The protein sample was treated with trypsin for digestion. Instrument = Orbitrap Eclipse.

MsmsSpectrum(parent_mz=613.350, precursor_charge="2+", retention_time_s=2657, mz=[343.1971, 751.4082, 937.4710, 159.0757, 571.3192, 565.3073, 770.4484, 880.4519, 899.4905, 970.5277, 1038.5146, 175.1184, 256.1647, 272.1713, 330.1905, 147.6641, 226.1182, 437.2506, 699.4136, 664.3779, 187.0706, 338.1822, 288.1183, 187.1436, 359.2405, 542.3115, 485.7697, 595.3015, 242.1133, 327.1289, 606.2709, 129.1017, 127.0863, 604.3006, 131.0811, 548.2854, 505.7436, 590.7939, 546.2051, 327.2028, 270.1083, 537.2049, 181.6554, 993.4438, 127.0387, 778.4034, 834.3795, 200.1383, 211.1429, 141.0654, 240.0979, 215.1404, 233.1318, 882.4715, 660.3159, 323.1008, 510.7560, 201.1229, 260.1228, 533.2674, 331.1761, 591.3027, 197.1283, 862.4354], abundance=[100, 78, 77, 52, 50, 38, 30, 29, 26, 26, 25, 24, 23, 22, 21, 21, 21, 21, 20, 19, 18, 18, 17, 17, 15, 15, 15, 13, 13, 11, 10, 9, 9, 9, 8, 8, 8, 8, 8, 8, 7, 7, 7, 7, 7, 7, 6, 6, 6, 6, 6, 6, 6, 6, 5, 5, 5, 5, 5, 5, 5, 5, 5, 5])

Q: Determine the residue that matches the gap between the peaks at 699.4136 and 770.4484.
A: The interval measures 71.0348 and matches alanine (A), residue mass 71.0371.

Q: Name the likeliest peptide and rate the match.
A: AALAEAKPDIAR (prob. 0.99)

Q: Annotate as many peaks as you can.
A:
175.1184 y1
256.1647 b3
327.2028 b4
359.2405 y3
485.7697 y9^2
542.3115 y10^2
571.3192 y5
699.4136 y6
770.4484 y7
882.4715 y8-NH3
899.4905 y8
970.5277 y9

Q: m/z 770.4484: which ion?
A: The identity of the m/z 770.4484 peak is y7: the last 7 residues (AKPDIAR), charge 1+.